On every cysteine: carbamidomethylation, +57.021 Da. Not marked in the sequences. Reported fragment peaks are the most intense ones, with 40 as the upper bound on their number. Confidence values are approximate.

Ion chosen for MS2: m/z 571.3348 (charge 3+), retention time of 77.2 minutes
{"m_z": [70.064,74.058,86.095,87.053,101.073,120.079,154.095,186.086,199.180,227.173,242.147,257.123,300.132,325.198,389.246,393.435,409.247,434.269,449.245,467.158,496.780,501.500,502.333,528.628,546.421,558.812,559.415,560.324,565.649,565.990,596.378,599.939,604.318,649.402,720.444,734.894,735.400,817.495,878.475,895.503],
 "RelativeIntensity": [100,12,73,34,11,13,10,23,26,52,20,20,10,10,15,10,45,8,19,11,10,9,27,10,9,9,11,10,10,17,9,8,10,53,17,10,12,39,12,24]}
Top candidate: LIGQAIANNPAFITLR (0.90)
Mods: none | Molecular formula: C78H130N22O21 | Theoretical neutral mass: 1710.9781 Da | Precursor mass error: +2.6 ppm | Intensity explained: 72% | Bond coverage: 7 of 15 | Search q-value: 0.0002 | Residues whose order the peaks leave open: G3-I6, A7-N9, T14-R16
Peak annotations: {"389.246": "y3 +TLR", "502.333": "y4 +I", "649.402": "y5 +F", "720.444": "y6 +A", "817.495": "y7 +P", "409.247": "y7 2+", "558.812": "y10 2+ +ANN", "227.173": "b2 +LI", "596.378": "b6", "895.503": "b9 +ANN", "734.894": "y14-NH3 2+", "878.475": "b9-NH3", "199.180": "a2", "565.649": "precursor-NH3 3+", "186.086": "internal GQ", "257.123": "internal GQA", "300.132": "internal ANN", "70.064": "imm(P)", "86.095": "imm(L/I)", "120.079": "imm(F)", "735.400": "y14-NH3 2+ M+1"}

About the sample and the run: The sample material stems from Morus alba. Experimental condition: material: suspension culture cells; extract: total protein, phenol extraction, tryptic digest; treatment: control (unelicited); time: 24 h. The peptides result from digestion with trypsin. MS/MS on 6550 iFunnel Q-TOF LC/MS, fragmentation by CID.